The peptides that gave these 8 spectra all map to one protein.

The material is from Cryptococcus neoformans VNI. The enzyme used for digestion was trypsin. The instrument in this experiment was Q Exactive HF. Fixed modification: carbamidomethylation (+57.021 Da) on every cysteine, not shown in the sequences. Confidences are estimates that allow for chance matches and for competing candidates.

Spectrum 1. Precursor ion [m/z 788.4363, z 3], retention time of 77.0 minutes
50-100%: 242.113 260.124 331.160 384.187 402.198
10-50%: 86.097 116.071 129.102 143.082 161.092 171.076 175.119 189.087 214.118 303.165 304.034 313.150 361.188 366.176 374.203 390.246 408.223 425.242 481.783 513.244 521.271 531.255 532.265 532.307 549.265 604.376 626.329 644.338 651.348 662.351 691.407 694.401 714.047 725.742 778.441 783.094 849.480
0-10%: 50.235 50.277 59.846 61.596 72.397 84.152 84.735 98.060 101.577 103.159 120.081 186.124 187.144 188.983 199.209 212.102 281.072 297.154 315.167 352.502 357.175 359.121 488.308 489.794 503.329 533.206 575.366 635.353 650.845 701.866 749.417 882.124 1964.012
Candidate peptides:
#1 STAAAFLEGKPNITLASSTISKR [99%]
Annotated peaks:
- 86.097: Imm-L/I
- 120.081: Imm-F
- 143.082: int. AA
- 161.092: a2
- 171.076: b2-H2O
- 175.119: y1
- 186.124: int. GK
- 189.087: b2
- 212.102: int. PN
- 214.118: int. AAA
- 242.113: b3-H2O
- 260.124: b3
- 297.154: int. EGK-H2O
- 303.165: a4
- 313.150: b4-H2O
- 315.167: int. EGK
- 331.160: b4
- 361.188: int. AAAF
- 374.203: a5
- 384.187: b5-H2O
- 390.246: y3
- 402.198: b5
- 425.242: y8(2+)
- 481.783: y9(2+)
- 503.329: y4
- 521.271: a6
- 531.255: b6-H2O
- 532.307: y10(2+)
- 549.265: b6
- 604.376: y5
- 644.338: b7-H2O
- 650.845: b13(2+)
- 651.348: b13(2+)+i
- 662.351: b7
- 691.407: y6
- 694.401: y13(2+)
- 725.742: y21(3+)
- 778.441: y7
- 849.480: y8

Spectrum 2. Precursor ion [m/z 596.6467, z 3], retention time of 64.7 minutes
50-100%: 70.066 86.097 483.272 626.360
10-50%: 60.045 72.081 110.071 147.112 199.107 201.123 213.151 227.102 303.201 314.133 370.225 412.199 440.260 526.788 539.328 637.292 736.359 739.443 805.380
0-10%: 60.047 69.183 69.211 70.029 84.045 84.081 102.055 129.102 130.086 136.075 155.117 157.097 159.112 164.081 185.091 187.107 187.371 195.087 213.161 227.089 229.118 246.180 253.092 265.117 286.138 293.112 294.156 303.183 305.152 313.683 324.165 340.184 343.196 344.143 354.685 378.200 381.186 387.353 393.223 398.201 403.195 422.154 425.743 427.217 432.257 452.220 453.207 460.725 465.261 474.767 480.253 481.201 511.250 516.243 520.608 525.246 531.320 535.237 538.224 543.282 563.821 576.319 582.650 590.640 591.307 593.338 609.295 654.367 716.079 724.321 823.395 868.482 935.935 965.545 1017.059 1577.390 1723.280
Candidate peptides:
#1 DIDHGVVSPELSVHGVK [99%]
Annotated peaks:
- 60.045: Imm-S
- 70.066: Imm-P
- 72.081: Imm-V
- 84.045: Imm-E-H2O
- 84.081: Imm-K-NH3
- 86.097: Imm-L/I
- 102.055: Imm-E
- 110.071: Imm-H
- 129.102: y1-H2O
- 130.086: y1-NH3
- 147.112: y1
- 157.097: int. GV
- 159.112: int. VS-CO
- 185.091: int. SP
- 187.107: int. VS
- 195.087: int. HG
- 199.107: int. PE-CO
- 201.123: a2
- 227.102: int. PE
- 229.118: b2
- 246.180: y2
- 253.092: int. DH
- 294.156: int. HGV
- 303.201: y3
- 313.683: y6(2+)
- 314.133: int. SPE
- 324.165: int. SVH
- 340.184: int. PEL
- 343.196: int. GVVS
- 344.143: b3
- 370.225: y7(2+)
- 381.186: int. SVHG
- 393.223: int. HGVV
- 403.195: b8-H2O(2+)
- 412.199: b8(2+)
- 425.743: y8-H2O(2+)
- 427.217: int. SPEL
- 440.260: y4
- 453.207: a4
- 460.725: b9(2+)
- 481.201: b4
- 483.272: y9(2+)
- 516.243: b10-H2O(2+)
- 520.608: y15(3+)
- 525.246: b10(2+)
- 526.788: y10(2+)
- 538.224: b5
- 539.328: y5
- 576.319: y11(2+)
- 590.640: parent-H2O(3+)
- 609.295: a6
- 626.360: y6
- 637.292: b6
- 654.367: y13(2+)
- 736.359: b7
- 739.443: y7
- 805.380: b8-H2O
- 823.395: b8
- 868.482: y8
- 965.545: y9

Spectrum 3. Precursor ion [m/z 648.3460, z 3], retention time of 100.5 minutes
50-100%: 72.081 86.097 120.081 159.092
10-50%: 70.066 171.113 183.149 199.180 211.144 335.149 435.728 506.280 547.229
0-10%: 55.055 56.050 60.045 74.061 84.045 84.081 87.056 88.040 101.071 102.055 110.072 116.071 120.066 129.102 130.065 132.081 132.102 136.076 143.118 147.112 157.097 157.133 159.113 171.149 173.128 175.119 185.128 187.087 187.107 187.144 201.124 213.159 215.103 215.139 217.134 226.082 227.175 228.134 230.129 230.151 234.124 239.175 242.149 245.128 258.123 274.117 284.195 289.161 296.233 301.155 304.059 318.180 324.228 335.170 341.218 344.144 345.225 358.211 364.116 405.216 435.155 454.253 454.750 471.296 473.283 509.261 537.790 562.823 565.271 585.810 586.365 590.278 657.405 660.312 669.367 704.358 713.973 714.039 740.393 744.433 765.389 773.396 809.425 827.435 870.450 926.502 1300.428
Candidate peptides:
#1 NLRVADASVFPLIPDCR [99%]
Annotated peaks:
- 60.045: Imm-S
- 70.066: Imm-P
- 72.081: Imm-V
- 86.097: Imm-L/I
- 87.056: a1
- 88.040: Imm-D
- 120.081: Imm-F
- 143.118: int. VA-CO
- 159.113: int. SV-CO
- 171.113: int. VA
- 175.119: y1
- 183.149: int. PL-CO
- 187.107: int. SV
- 199.180: int. LI-CO
- 211.144: int. PL
- 217.134: int. FP-CO
- 227.175: int. LI
- 228.134: b2
- 245.128: int. FP
- 274.117: y4(2+)
- 324.228: int. PLI
- 335.149: y2
- 358.211: int. FPL
- 405.216: b8-H2O(2+)
- 435.728: y7(2+)
- 454.750: b9-H2O(2+)
- 471.296: int. FPLI
- 509.261: y8(2+)
- 547.229: y4
- 585.810: b11(2+)
- 660.312: y5
- 669.367: b6
- 773.396: y6
- 809.425: b8-H2O
- 827.435: b8
- 870.450: y7
- 926.502: b9

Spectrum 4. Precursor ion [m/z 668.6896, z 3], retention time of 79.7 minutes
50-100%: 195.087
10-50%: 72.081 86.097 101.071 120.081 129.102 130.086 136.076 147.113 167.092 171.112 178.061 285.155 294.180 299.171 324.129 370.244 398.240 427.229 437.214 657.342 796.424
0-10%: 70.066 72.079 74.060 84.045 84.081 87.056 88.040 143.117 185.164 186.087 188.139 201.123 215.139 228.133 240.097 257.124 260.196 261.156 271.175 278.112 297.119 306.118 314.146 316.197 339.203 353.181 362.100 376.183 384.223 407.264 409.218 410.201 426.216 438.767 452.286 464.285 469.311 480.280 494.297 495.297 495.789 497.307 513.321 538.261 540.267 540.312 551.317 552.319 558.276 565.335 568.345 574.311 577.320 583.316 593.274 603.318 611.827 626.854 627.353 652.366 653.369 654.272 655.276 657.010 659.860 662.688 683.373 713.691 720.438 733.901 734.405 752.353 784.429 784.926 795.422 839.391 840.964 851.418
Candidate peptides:
#1 GHELTVDVYNGVQKGLFK [99%]
Annotated peaks:
- 72.081: Imm-V
- 74.060: y1(2+)
- 84.045: Imm-E-H2O
- 84.081: Imm-K-NH3
- 86.097: Imm-L/I
- 87.056: Imm-N
- 88.040: Imm-D
- 101.071: Imm-Q
- 120.081: Imm-F
- 129.102: y1-H2O
- 130.086: y1-NH3
- 136.076: Imm-Y
- 147.113: y1
- 167.092: a2
- 195.087: b2
- 201.123: int. TV
- 215.139: int. LT
- 228.133: int. VQ
- 278.112: int. YN
- 294.180: y2
- 306.118: b3-H2O
- 324.129: b3
- 407.264: y3
- 409.218: a4
- 426.216: b8(2+)
- 437.214: b4
- 438.767: y8(2+)
- 464.285: y4
- 495.789: y9(2+)
- 538.261: b5
- 577.320: y10(2+)
- 593.274: b11(2+)
- 626.854: y11(2+)
- 627.353: y11(2+)+i
- 662.688: parent-H2O(3+)
- 720.438: y6
- 733.901: y13(2+)
- 734.405: y13(2+)+i
- 752.353: b7
- 784.429: y14(2+)
- 784.926: y14(2+)+i
- 840.964: y15(2+)
- 851.418: b8
Probably co-isolated: LGNLVAIYDDNK (2+), giving b2 171.112, y2 261.156, b3 285.155, y3 376.183, b4 398.240, b5 497.307, b6 568.345, y5 654.272

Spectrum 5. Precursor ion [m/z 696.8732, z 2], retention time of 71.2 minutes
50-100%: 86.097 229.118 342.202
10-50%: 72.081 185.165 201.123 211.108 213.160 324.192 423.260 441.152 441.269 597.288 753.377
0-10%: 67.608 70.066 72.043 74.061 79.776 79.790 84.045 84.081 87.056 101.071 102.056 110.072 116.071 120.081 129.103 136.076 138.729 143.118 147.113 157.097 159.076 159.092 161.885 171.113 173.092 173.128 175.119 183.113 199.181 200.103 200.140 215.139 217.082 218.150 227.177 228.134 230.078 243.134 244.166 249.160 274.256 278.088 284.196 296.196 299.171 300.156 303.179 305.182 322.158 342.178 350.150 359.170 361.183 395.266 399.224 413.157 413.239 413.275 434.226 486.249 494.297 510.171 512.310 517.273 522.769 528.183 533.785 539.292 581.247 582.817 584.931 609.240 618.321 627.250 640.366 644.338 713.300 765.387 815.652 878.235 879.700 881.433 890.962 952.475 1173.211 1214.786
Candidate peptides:
#1 EVIVAQGVYESAK [99%]
Annotated peaks:
- 72.081: Imm-V
- 84.045: Imm-E-H2O
- 84.081: Imm-K-NH3
- 86.097: Imm-L/I
- 101.071: Imm-Q
- 102.056: a1
- 129.103: y1-H2O
- 136.076: Imm-Y
- 143.118: int. VA-CO
- 147.113: y1
- 157.097: int. GV
- 159.076: int. SA
- 171.113: int. VA
- 185.165: int. VI-CO
- 200.103: int. AQ
- 200.140: y2-H2O
- 201.123: a2
- 211.108: b2-H2O
- 213.160: int. VI
- 217.082: int. ES
- 218.150: y2
- 229.118: b2
- 284.196: int. IVA
- 299.171: int. VAQ
- 305.182: y3
- 324.192: b3-H2O
- 342.202: b3
- 413.275: a4
- 423.260: b4-H2O
- 434.226: y4
- 441.269: b4
- 494.297: b5-H2O
- 512.310: b5
- 517.273: y10-H2O(2+)
- 582.817: y11(2+)
- 597.288: y5
- 640.366: b6
- 753.377: y7
- 881.433: y8
- 952.475: y9

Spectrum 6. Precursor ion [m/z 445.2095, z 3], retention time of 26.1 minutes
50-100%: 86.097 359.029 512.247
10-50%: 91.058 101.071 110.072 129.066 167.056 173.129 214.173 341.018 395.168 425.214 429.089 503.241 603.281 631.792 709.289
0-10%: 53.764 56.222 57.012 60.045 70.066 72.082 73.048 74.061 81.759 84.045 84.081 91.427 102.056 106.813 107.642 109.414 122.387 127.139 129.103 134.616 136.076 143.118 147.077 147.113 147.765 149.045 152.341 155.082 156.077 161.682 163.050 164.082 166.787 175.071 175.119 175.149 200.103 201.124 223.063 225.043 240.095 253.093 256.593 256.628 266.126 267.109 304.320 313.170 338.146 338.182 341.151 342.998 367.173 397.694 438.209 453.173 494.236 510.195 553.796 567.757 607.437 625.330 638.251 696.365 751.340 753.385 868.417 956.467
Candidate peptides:
#1 AGAEHDGAISSYR [99%]
Annotated peaks:
- 60.045: Imm-S
- 84.045: Imm-E-H2O
- 86.097: Imm-L/I
- 101.071: a2
- 102.056: Imm-E
- 110.072: Imm-H
- 129.066: b2
- 136.076: Imm-Y
- 147.077: int. SS-CO
- 173.129: int. IS-CO
- 175.071: int. SS
- 175.119: y1
- 200.103: b3
- 201.124: int. IS
- 253.093: int. HD
- 256.628: y4(2+)
- 267.109: int. EH
- 313.170: y5(2+)
- 338.146: int. AEH
- 338.182: y2
- 395.168: int. GAEH
- 425.214: y3
- 453.173: int. AEHD
- 494.236: y4-H2O
- 503.241: y9(2+)
- 512.247: y4
- 567.757: y10(2+)
- 603.281: y11(2+)
- 625.330: y5
- 631.792: y12(2+)
- 638.251: b7
- 696.365: y6
- 709.289: b8
- 753.385: y7
- 868.417: y8

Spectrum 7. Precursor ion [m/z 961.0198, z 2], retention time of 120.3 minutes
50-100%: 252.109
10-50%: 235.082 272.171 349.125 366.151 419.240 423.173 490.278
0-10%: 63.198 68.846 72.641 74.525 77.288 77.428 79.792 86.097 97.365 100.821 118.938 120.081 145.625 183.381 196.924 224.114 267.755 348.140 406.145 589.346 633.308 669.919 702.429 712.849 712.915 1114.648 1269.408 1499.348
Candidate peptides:
#1 NHNGPLSSGLLELVAFPR [99%]
Annotated peaks:
- 86.097: Imm-L/I
- 120.081: Imm-F
- 224.114: a2
- 235.082: b2-NH3
- 252.109: b2
- 272.171: y2
- 348.140: b3-H2O
- 349.125: b3-NH3
- 366.151: b3
- 406.145: b4-NH3
- 419.240: y3
- 423.173: b4
- 490.278: y4
- 589.346: y5
- 633.308: b6
- 702.429: y6

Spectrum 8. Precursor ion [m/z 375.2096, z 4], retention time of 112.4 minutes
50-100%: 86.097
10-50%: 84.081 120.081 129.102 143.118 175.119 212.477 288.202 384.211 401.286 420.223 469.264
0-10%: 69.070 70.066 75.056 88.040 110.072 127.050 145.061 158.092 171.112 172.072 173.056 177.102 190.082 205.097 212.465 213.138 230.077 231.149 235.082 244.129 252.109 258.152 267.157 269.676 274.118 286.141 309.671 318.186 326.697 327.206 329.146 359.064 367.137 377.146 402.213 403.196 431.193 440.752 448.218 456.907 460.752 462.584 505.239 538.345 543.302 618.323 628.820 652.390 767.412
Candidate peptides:
#1 IKDGFGLDNHLLR [99%]
Annotated peaks:
- 84.081: Imm-K-NH3
- 86.097: Imm-L/I
- 88.040: Imm-D
- 110.072: Imm-H
- 120.081: Imm-F
- 143.118: int. GL-CO
- 145.061: int. DG-CO
- 158.092: y1-NH3
- 171.112: int. GL
- 173.056: int. DG
- 175.119: y1
- 177.102: int. GF-CO
- 205.097: int. GF
- 230.077: int. DN
- 244.129: int. KD
- 252.109: int. NH
- 269.676: y4(2+)
- 286.141: int. GLD
- 288.202: y2
- 318.186: y5-NH3(2+)
- 326.697: y5(2+)
- 367.137: int. DNH
- 377.146: int. DGFG
- 384.211: y6(2+)
- 401.286: y3
- 440.752: y7(2+)
- 448.218: int. KDGF
- 460.752: y8-NH3(2+)
- 469.264: y8(2+)
- 538.345: y4
- 618.323: b6
- 628.820: y11(2+)
- 652.390: y5
- 767.412: y6

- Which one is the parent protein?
  Glucose-methanol-choline oxidoreductase (CNAG_05258, J9VS38).

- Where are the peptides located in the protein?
  GHELTVDVYNGVQKGLFK (190-207), STAAAFLEGKPNITLASSTISKR (218-240), EVIVAQGVYESAK (268-280), IKDGFGLDNHLLR (323-335), AGAEHDGAISSYR (336-348), NHNGPLSSGLLELVAFPR (350-367), DIDHGVVSPELSVHGVK (527-543), NLRVADASVFPLIPDCR (544-560).

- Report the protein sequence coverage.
  132 of 588 residues; coverage 22%.